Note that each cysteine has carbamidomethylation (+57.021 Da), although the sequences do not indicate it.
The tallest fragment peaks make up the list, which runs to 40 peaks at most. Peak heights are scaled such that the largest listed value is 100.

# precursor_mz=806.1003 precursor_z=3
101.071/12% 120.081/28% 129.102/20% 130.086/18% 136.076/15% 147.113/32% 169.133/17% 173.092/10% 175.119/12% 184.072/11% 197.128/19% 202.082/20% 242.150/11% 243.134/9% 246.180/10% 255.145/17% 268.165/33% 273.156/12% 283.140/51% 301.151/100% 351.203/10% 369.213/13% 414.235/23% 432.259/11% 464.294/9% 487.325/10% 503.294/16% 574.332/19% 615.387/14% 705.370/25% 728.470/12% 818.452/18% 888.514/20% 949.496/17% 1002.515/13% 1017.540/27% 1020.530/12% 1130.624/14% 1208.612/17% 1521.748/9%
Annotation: 175.119 y1 | 432.259 y4 | 503.294 y5 | 574.332 y6 | 705.370 y7 | 818.452 y8 | 949.496 y9 | 1020.530 y10 | 1208.612 y12 | 1521.748 y15 | 202.082 b2 | 301.151 b3 | 414.235 b4 | 1002.515 y10-H2O | 184.072 b2-H2O | 283.140 b3-H2O | 273.156 a3 | 169.133 internal-PV-CO | 173.092 internal-AT | 197.128 internal-PV | 242.150 internal-IQ | 268.165 internal-PVA | 369.213 internal-PVAT | 101.071 imm(Q)
Shortlist:
1) [Carbamyl]-GTVLPVATIQNASTAMLMAASVAR - near certain, 99%
Chemical formula: C102H178N30O33S2
Calculated mass: 2415.2614 Da
Matched intensity: 65%
Protein match: Zinc finger protein 687 (ZNF687, Q8N1G0)
Location: 398-421
Observed mass: 2415.279 Da
Order not fixed by the main ion series: G1-T2, P5-I9, Q10-A12, S13-T14, S21-A23

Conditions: Taxon: Homo sapiens. The proteins were cleaved with trypsin. Fragmentation technique: HCD.